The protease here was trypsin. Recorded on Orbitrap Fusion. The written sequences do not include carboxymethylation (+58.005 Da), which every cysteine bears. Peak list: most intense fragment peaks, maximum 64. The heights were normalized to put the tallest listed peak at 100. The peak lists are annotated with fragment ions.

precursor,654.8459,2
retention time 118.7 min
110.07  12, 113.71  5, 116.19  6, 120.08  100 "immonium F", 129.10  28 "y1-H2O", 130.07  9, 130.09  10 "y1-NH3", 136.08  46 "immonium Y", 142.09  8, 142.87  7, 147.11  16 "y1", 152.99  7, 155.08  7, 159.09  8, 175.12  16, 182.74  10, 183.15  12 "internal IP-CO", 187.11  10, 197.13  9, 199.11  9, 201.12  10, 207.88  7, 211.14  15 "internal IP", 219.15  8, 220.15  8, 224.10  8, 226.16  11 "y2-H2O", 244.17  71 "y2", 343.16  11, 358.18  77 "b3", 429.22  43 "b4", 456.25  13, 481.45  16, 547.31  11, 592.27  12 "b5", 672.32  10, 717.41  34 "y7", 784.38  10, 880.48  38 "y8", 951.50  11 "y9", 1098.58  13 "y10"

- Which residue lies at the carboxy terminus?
  Lysine, symbol K.

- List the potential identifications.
  1. (pyro)-QVFAYSTATIPK (99%)